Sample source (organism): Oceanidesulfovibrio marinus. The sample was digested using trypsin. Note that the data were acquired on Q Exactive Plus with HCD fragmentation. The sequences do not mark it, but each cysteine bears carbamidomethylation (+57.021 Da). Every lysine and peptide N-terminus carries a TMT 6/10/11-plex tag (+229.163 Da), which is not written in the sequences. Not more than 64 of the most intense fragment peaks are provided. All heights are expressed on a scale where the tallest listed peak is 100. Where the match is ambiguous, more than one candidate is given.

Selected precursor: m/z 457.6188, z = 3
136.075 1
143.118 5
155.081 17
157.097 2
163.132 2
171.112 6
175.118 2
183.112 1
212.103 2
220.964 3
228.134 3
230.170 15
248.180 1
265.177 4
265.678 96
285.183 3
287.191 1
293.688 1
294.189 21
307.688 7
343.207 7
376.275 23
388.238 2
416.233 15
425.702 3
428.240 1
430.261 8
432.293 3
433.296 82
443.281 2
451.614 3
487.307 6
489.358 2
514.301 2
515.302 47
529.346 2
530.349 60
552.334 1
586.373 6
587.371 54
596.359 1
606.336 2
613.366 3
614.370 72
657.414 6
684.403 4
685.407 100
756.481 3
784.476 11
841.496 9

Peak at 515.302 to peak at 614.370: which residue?
The residue mass of valine (V) is 99.068, which matches the gap of 99.068.

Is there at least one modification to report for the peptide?
No modification to report.

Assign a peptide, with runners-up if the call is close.
GEVVAVGPGK (99%)

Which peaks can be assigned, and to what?
  143.118 internal-VA-CO
  155.081 internal-GP
  157.097 internal-VG
  171.112 internal-VA
  212.103 internal-GPG
  228.134 internal-AVG
  230.170 tag ion
  265.678 y3++
  287.191 b1
  294.189 y4++
  376.275 y1
  388.238 a2
  416.233 b2
  433.296 y2
  451.614 p-H2O+++
  487.307 a3
  515.302 b3
  530.349 y3
  586.373 a4
  587.371 y4
  596.359 b4-H2O
  614.370 b4
  657.414 a5
  685.407 b5
  756.481 a6
  784.476 b6
  841.496 b7

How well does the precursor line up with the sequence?
m/z (calc) = 457.6184; error = +0.8 ppm.

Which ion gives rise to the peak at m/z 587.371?
The peak at m/z 587.371 belongs to y4, i.e. the last 4 residues (GPGK), charge 1+.

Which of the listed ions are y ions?
y1, y2, y3 and y4.

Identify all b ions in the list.
b1, b2, b3, b4, b5, b6 and b7.